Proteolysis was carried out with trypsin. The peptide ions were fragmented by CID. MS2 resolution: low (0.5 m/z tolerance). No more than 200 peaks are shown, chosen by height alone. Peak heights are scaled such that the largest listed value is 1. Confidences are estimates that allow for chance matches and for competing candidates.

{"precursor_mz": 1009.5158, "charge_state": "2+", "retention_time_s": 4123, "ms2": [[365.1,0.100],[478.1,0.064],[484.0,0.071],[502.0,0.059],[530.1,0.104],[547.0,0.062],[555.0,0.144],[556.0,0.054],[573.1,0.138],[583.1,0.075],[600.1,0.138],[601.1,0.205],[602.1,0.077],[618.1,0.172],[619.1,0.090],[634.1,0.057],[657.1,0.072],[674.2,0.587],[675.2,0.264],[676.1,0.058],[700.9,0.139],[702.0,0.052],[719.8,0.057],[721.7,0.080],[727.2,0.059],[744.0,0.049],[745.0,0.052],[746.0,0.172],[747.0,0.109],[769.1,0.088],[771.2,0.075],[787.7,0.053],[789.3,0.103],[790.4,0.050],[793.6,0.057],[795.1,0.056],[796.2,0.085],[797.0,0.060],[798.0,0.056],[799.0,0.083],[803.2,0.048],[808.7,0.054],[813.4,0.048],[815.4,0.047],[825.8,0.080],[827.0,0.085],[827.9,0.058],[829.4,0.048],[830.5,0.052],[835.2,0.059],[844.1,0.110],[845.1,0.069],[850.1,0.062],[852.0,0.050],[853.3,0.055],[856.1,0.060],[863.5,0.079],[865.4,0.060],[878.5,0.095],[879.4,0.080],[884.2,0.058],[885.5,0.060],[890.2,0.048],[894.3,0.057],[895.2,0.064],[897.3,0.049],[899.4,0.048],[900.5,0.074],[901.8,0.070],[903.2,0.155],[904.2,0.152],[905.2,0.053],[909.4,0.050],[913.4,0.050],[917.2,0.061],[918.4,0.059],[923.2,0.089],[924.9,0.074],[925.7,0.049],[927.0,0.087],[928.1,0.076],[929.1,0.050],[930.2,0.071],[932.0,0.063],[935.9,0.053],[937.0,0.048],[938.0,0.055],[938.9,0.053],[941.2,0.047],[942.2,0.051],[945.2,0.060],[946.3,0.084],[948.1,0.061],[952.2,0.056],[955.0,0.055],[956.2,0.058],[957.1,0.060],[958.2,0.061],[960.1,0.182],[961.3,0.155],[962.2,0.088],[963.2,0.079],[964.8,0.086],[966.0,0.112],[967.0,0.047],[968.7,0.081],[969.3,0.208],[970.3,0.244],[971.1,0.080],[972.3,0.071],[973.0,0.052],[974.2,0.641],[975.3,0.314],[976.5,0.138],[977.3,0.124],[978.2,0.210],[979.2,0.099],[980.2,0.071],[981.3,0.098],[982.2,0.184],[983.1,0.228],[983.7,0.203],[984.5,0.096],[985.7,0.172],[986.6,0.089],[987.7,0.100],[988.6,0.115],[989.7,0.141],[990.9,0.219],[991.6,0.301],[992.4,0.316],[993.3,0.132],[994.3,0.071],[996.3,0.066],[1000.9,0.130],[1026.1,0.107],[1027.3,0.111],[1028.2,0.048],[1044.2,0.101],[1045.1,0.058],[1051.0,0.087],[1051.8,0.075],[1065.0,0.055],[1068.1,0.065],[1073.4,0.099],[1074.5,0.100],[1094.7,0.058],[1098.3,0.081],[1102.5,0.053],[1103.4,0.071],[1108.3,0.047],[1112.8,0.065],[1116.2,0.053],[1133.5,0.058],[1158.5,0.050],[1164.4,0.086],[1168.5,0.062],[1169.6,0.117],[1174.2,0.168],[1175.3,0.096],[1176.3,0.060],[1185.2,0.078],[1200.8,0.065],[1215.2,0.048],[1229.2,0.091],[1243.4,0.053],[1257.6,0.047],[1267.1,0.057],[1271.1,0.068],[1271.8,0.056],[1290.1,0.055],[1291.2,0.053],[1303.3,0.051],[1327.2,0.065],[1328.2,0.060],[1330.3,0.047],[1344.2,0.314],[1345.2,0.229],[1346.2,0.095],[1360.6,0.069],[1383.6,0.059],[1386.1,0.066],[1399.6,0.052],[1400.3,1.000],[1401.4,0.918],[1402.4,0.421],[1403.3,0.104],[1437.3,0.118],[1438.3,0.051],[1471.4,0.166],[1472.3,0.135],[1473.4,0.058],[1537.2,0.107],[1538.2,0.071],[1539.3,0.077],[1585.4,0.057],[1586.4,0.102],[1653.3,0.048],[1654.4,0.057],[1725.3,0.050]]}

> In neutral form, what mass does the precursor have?
Result 2017.017 Da; calc: (m/z − 1.00728) × 2.

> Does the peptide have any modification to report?
No, none to report.

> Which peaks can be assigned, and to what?
547.0 is b5; 618.1 is b6; 619.1 is b6 M+1; 674.2 is y6; 675.2 is y6 M+1; 789.3 is y7; 790.4 is y7 M+1; 827.0 is b8-NH3; 827.9 is b8-NH3 M+1; 844.1 is b8; 845.1 is b8 M+1; 903.2 is y8; 927.0 is b9-H2O; 945.2 is b9; 956.2 is y9-H2O; 974.2 is y9; 975.3 is y9 M+1; 1026.1 is b10-H2O; 1044.2 is b10; 1045.1 is b10 M+1; 1073.4 is y10; 1174.2 is y11; 1175.3 is y11 M+1; 1229.2 is b12; 1303.3 is y12; 1327.2 is b13-NH3; 1328.2 is b13-NH3 M+1; 1344.2 is b13; 1345.2 is b13 M+1; 1400.3 is y13; 1401.4 is y13 M+1; 1471.4 is y14; 1472.3 is y14 M+1; 1585.4 is y15; 1653.3 is b16; 1654.4 is b16 M+1

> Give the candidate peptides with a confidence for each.
FDGLNAPETVANDPVIAFK
Estimated confidence: near certain

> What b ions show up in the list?
b5, b6, b8, b9, b10, b12, b13 and b16.

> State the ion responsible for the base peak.
What appears at m/z 1400.3 is y13, namely the last 13 residues (PETVANDPVIAFK), charge 1+.